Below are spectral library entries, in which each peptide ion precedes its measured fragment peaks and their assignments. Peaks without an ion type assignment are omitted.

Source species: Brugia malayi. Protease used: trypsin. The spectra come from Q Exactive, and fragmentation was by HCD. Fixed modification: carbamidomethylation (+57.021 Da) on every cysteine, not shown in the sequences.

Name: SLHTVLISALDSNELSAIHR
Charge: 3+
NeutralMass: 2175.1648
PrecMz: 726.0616
102.0549 [8.4%] = immonium E
110.0712 [100.0%] = immonium H
112.0867 [4.9%] = immonium R-NH3
141.0655 [5.3%] = int SA-H2O
158.0917 [6.7%] = y1-NH3
159.0759 [5.7%] = int SA
173.1280 [17.7%] = a2
175.1184 [33.7%] = y1
183.1122 [6.9%] = b2-H2O
201.1228 [15.7%] = b2
202.0813 [5.0%] = int SN
215.1383 [6.0%] = int EL-CO
221.1023 [9.2%] = int HT-H2O
223.1541 [5.2%] = int LH-CO
229.1177 [8.0%] = int LD
239.1133 [15.6%] = int HT
243.1327 [5.4%] = int EL
244.0921 [6.0%] = int NE
251.1491 [5.4%] = int LH
295.1503 [5.8%] = y2-NH3
312.1766 [12.5%] = y2
320.1705 [13.0%] = b3-H2O
338.1807 [20.9%] = b3
421.2183 [17.9%] = b4-H2O
425.2599 [6.3%] = y3
439.2282 [10.9%] = b4
496.2962 [10.6%] = y4
520.2863 [25.7%] = b5-H2O
538.2964 [15.6%] = b5
583.3299 [26.6%] = y5
633.3680 [7.1%] = b6-H2O
651.3793 [16.2%] = b6
659.3558 [10.8%] = y18^3+
696.4119 [20.8%] = y6
720.0568 [7.8%] = precursor-H2O^3+
720.3915 [11.9%] = precursor-H2O^3+ isotope
764.4622 [8.0%] = b7
825.4537 [9.2%] = y7
833.4828 [5.1%] = b8-H2O
904.5227 [9.7%] = b9-H2O
919.9957 [7.9%] = y17^2+
939.4960 [5.9%] = y8
1026.5325 [9.4%] = y9
1141.5576 [12.8%] = y10
Match confidence: secure

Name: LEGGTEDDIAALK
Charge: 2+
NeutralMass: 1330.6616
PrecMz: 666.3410
102.0551 [29.3%] = immonium E
129.1021 [28.8%] = y1-H2O
130.0861 [19.2%] = y1-NH3
141.0656 [12.7%] = int GT-H2O
147.1125 [32.9%] = y1
157.1332 [7.5%] = int IA-CO
159.0761 [10.2%] = int GT
169.0603 [10.9%] = int EG-H2O
185.1282 [7.1%] = int IA
187.0710 [9.2%] = int EG
201.1230 [10.2%] = int DI-CO
213.0864 [9.6%] = int TE-H2O
215.1386 [100.0%] = a2
229.1178 [8.2%] = int DI
231.0971 [8.3%] = int TE
243.1333 [55.1%] = b2
260.1962 [19.2%] = y2
300.1545 [14.1%] = b3
331.2332 [17.0%] = y3
344.1443 [6.5%] = int DDI
402.2699 [22.5%] = y4
515.3549 [8.8%] = y5
536.2690 [9.4%] = y11-H2O^2+
609.7975 [7.2%] = y12^2+
630.3812 [8.0%] = y6
657.3301 [10.8%] = precursor-H2O^2+
745.4066 [15.4%] = y7
874.4491 [14.4%] = y8
1032.5189 [7.1%] = y10
1071.5271 [6.5%] = y11-H2O
1089.5400 [70.6%] = y11
1218.5862 [7.4%] = y12
Match confidence: secure

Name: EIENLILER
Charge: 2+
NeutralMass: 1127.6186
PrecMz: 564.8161
102.0554 [33.7%] = a1
112.0873 [11.3%] = immonium R-NH3
158.0925 [22.9%] = y1-NH3
175.1191 [100.0%] = y1
215.1391 [96.8%] = a2
225.1235 [21.6%] = b2-H2O
243.1338 [21.1%] = b2
287.1348 [12.9%] = y2-NH3
304.1616 [24.5%] = y2
357.1763 [11.4%] = int IEN
417.2457 [58.1%] = y3
468.2081 [10.4%] = b4-H2O
530.3298 [57.2%] = y4
581.2932 [15.6%] = b5-H2O
643.4135 [22.3%] = y5
757.4572 [27.9%] = y6
886.4995 [38.1%] = y7
Match confidence: secure

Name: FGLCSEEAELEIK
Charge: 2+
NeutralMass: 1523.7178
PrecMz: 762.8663
102.0549 [18.2%] = immonium E
120.0804 [100.0%] = immonium F
129.1018 [27.3%] = y1-H2O
130.0858 [26.3%] = y1-NH3
133.0425 [49.1%] = immonium C(cam)
147.1122 [37.0%] = y1
173.0913 [6.1%] = int EA-CO
177.1015 [37.9%] = a2
183.0758 [7.6%] = int EA-H2O
189.0861 [8.1%] = int SE-CO
199.0705 [5.9%] = int SE-H2O
201.0861 [24.6%] = int EA
205.0963 [52.3%] = b2
215.1381 [15.8%] = int EL-CO
217.0808 [16.2%] = int SE
220.0741 [7.1%] = int CS-CO
225.1224 [6.8%] = int EL-H2O
241.0806 [6.7%] = int EE-H2O
243.1328 [23.9%] = int EL
248.0688 [8.8%] = int CS
259.0915 [8.6%] = int EE
260.1956 [33.4%] = y2
312.1171 [12.1%] = int EEA-H2O
314.1690 [6.9%] = int AEL
318.1796 [17.7%] = b3
328.1117 [7.9%] = int SEE-H2O
330.1273 [14.0%] = int EEA
346.1222 [11.8%] = int SEE
359.1009 [10.0%] = int CSE-H2O
371.2271 [19.1%] = y3-H2O
372.1746 [6.8%] = int ELE
377.1101 [9.6%] = int CSE
389.2374 [13.4%] = y3
417.1600 [7.7%] = int SEEA
443.2116 [8.2%] = int EAEL
478.2095 [9.5%] = b4
502.3212 [20.2%] = y4
604.2763 [14.1%] = y10^2+
631.3633 [11.3%] = y5
660.8174 [9.5%] = y11^2+
702.3992 [21.6%] = y6
753.8549 [6.3%] = precursor-H2O^2+
831.4421 [20.2%] = y7
960.4846 [17.5%] = y8
1047.5171 [51.8%] = y9
1207.5458 [31.8%] = y10
Match confidence: secure

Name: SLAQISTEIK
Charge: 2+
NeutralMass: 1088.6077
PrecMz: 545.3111
101.0710 [5.5%] = immonium Q
102.0551 [4.5%] = immonium E
129.1020 [10.9%] = y1-H2O
130.0860 [9.6%] = y1-NH3
147.1124 [12.7%] = y1
171.0759 [9.0%] = int ST-H2O
173.1281 [100.0%] = a2
183.1124 [2.0%] = b2-H2O
189.0863 [2.5%] = int ST
200.1025 [20.2%] = int AQ
201.1228 [37.8%] = b2
203.1020 [1.8%] = int TE-CO
213.0868 [2.6%] = int TE-H2O
214.1544 [3.4%] = int QI-CO
231.0969 [5.5%] = int TE
242.1492 [2.3%] = int QI
244.1650 [2.3%] = a3
254.1491 [1.7%] = b3-H2O
260.1960 [11.2%] = y2
272.1595 [5.7%] = b3
300.1179 [9.0%] = int STE-H2O
313.1859 [3.9%] = int LAQ
318.1288 [5.6%] = int STE
371.2273 [4.2%] = y3-H2O
389.2384 [2.2%] = y3
400.2177 [5.0%] = b4
400.7284 [2.4%] = y7-H2O^2+
431.2118 [3.4%] = int ISTE
445.2516 [3.3%] = y8^2+
490.2861 [3.6%] = y4
577.3174 [20.1%] = y5
690.4009 [20.7%] = y6
800.4474 [1.7%] = y7-H2O
801.4335 [5.8%] = y7-NH3
818.4594 [10.1%] = y7
889.4966 [29.4%] = y8
Match confidence: secure